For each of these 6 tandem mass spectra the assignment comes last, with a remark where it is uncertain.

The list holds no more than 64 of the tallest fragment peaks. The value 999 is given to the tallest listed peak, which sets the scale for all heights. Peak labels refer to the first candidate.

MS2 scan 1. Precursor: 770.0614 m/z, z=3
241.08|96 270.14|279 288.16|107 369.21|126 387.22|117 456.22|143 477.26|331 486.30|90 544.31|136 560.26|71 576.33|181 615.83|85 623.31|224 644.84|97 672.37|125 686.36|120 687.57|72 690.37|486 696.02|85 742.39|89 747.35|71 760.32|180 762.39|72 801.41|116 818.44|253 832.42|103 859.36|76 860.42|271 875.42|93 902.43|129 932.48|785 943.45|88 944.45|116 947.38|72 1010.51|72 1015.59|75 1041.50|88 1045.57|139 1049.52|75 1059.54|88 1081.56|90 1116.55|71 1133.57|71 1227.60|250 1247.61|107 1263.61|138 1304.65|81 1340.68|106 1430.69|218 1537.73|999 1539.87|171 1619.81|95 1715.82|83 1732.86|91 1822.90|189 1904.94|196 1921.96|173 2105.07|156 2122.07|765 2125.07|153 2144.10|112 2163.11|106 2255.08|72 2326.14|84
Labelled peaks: no ion series assigned
Possible peptides: not identified

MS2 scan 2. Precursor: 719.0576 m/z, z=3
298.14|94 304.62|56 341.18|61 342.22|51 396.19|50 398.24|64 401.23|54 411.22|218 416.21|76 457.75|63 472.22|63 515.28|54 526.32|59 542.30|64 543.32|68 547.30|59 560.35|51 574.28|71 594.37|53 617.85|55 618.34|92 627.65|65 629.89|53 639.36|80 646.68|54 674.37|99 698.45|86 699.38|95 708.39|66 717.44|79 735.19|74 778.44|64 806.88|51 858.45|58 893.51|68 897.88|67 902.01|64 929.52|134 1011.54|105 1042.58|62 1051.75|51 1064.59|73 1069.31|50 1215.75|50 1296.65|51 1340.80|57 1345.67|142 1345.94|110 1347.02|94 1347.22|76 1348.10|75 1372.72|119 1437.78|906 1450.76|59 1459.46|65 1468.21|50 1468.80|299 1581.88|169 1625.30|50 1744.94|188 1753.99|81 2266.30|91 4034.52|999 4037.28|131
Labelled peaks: y14 2+ (699.38), y15 +A (1468.80), y16 +I (1581.88), y17 +Y (1744.94), y18 2+ +L (929.52), y20 2+ +PE (1042.58), b3 +APE (298.14), b4 +L (411.22), b5 +Y (574.28), y11-CH4SO (1064.59)
Possible peptides:
* APELYIAVGISGAIQHLAGM[+15.9949]K, probability 85%
Formula: C97H159N25O28S
Mass error: +0.1 ppm
Share of listed intensity explained: 20%
Stretches of unproven order: P2-E3, V8-K21

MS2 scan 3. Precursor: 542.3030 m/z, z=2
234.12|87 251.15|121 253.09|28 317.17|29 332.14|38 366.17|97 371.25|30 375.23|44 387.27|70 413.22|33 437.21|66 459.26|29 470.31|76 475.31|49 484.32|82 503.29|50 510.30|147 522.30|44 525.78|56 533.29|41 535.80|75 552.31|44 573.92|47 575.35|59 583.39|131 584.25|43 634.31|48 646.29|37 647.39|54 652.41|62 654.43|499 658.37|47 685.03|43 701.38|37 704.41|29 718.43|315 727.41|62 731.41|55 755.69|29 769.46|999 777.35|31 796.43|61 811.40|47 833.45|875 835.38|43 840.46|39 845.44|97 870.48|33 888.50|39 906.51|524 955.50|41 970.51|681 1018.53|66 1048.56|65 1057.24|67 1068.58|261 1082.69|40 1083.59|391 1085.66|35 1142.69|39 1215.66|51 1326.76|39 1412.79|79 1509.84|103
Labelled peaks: y3 +IVR (387.27), y5 +IM[+15.9949] (647.39), y6 +A (718.43), y7 +D (833.45), y8 +H (970.51), b2 +LH (251.15), b3 +D (366.17), b4 +A (437.21), y4-CH4SO (470.31), y5-CH4SO (583.39), y6-CH4SO (654.43), y7-CH4SO (769.46), y8-CH4SO (906.51), parent-CH4SO 2+ (510.30), parent-H2O 2+ (533.29), parent (1083.59)
Possible peptides:
* LHDAIM[+15.9949]IVR, probability 99%
Formula: C47H82N14O13S
Mass error: +0.7 ppm
Share of listed intensity explained: 66%
Stretches of unproven order: I5-M6, I7-R9

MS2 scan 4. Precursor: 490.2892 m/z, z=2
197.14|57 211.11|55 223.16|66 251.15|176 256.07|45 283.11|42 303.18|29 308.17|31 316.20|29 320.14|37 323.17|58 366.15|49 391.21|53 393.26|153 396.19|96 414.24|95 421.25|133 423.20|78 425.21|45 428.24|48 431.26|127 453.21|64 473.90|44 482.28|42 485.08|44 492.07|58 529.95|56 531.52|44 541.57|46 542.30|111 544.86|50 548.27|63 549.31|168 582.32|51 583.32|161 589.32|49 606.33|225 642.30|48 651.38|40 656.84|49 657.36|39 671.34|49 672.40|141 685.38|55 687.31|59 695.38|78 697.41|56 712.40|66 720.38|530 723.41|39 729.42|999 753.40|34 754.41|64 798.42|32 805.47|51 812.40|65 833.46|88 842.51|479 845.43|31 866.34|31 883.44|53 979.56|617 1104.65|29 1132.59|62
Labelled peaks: y4 (431.26), y6 +LQ (672.40), y7 +G (729.42), y8 +L (842.51), b2 +HL (251.15), b3 +G (308.17), b4 +L (421.25), b5 +Q (549.31), b6 +G (606.33), b7 +N (720.38), b8 +L (833.46), y4-NH3 (414.24), y5-NH3 (542.30), y7-NH3 (712.40), b6-NH3 (589.32), a2 (223.16), a4 (393.26), a8 (805.47), parent (979.56)
Possible peptides:
* HLGLQGNLK, probability 99%
Formula: C43H74N14O12
Mass error: +2.8 ppm
Share of listed intensity explained: 65%
Stretches of unproven order: none

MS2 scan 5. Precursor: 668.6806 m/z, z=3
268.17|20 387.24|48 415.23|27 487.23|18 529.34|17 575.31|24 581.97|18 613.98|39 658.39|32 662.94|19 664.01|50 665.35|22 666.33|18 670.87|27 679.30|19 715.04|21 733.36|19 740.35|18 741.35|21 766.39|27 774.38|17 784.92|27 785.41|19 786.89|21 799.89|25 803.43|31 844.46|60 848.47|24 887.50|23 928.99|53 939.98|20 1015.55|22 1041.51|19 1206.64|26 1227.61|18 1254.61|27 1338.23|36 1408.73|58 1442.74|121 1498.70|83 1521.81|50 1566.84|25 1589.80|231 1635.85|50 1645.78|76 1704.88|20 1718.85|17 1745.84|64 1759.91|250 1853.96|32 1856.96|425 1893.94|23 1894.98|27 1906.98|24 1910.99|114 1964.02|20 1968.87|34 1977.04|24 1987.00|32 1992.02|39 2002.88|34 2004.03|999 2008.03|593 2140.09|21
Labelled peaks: y7 (887.50), y8 +Q (1015.55), y12 (1442.74), y13 +F (1589.80), y15 +GI (1759.91), y16 +P (1856.96), y16 2+ (928.99), b4 (415.23), b7 +FGN (733.36), b11 (1254.61), b14 +YLD (1645.78), y13-NH3 2+ (786.89), a4 (387.24), parent (2004.03)
Possible peptides:
* FPGIFGNQQQHYLDVIK, probability 99%
Formula: C94H138N24O25
Mass error: -3.3 ppm
Share of listed intensity explained: 53%
Stretches of unproven order: G3-I4, G6-N7, Y12-D14, V15-K17

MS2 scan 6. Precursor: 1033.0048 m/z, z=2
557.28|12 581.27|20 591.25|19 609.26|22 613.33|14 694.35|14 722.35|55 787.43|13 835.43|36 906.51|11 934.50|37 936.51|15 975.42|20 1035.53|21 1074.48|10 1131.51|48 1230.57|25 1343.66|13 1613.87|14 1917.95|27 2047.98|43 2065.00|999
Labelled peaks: y5 (613.33), y8 +C[+57.0215]SD (975.42), y9 +V (1074.48), y10 +G (1131.51), y11 +V (1230.57), y12 +L (1343.66), y17 (1917.95), b5 (609.26), b6 +L (722.35), b7 +L (835.43), b8 +V (934.50), b5-H2O (591.25), a5 (581.27), a6 (694.35), a8 (906.51), parent (2065.00)
Possible peptides:
* FPNSYLLVGVC[+57.0215]SDDLTHK, probability 90%
Formula: C92H141N23O29S
Mass error: -1.7 ppm
Share of listed intensity explained: 92%
Stretches of unproven order: P2-Y5, C11-D13, D14-K18

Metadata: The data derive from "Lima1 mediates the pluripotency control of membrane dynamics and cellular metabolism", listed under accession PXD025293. Organism: Mus musculus. Peptides were generated by digestion with trypsin. Tandem mass spectra were obtained on timsTOF Pro. Multiply charged fragments may be listed at their singly charged m/z, since the data were charge-deconvoluted.